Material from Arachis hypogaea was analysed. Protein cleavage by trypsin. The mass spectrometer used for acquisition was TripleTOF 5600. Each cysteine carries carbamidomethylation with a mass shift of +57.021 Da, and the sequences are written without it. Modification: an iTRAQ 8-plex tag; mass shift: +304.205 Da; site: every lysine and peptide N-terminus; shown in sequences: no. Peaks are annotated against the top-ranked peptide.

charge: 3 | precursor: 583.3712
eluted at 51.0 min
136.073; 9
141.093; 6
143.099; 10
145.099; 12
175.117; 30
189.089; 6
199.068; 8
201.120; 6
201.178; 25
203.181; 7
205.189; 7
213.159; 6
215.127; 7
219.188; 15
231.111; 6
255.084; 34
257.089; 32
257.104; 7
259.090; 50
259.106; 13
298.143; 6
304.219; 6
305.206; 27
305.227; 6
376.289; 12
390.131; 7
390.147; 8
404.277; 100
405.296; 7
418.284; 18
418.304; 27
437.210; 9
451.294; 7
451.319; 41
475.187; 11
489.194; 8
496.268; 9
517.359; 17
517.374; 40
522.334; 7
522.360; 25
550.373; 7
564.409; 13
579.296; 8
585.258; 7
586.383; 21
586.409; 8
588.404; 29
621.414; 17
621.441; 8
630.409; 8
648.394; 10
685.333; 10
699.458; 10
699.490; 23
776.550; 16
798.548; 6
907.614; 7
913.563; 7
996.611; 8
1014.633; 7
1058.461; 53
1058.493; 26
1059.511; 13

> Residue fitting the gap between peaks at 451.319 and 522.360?
With a residue mass of 71.037, alanine (A) matches the gap of 71.041.

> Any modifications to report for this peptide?
None to report.

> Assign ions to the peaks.
y1 +K = 451.319, y2 +A = 522.360, y3 +V = 621.414, y5++ +TL = 418.284, b1 +I = 418.304, b3 +PA = 586.383, b4 +L = 699.458, b5 +V = 798.548, b6 +D = 913.563, b7 +T = 1014.633, b7-H2O = 996.611

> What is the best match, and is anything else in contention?
IPALVDTLVAK
Probability correct: 0.99